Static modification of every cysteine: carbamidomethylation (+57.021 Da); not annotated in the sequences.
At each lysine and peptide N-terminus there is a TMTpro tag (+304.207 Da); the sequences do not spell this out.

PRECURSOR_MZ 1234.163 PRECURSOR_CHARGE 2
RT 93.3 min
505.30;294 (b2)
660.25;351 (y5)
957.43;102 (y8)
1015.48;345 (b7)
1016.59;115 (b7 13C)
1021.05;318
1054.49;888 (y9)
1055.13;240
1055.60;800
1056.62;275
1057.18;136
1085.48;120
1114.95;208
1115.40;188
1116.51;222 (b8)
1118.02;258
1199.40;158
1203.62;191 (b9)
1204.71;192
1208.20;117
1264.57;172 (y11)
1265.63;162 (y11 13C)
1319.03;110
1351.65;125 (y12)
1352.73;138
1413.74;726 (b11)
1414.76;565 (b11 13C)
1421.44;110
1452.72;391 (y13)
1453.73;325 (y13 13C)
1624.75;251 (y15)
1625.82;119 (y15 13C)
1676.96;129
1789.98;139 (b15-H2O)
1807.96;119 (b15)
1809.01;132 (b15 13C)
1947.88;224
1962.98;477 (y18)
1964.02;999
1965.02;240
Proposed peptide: TVPQLGDTSPLPPTVPDCLR (prob. 90%)
PTMs: only the fixed ones
Molecular formula: C102[13C]7H180N26[15N]2O34S
Share of listed intensity explained: 56%
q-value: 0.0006
Order taken from the database: T1-V2, P3-L5, G6-D7, P10-L11, P13-V15, P16-R20

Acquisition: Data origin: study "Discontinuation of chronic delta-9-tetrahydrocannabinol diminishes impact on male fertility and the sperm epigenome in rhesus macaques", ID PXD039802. This one is from Macaca mulatta. Sample details: run type: fraction series; material: seminal fluid; mixed conditions: pre-THC, moderate THC, heavy THC and post-discontinuation samples plus pooled reference. Proteolysis was carried out with trypsin. MS instrument: Orbitrap Fusion. Fragment tolerance: 0.5 m/z.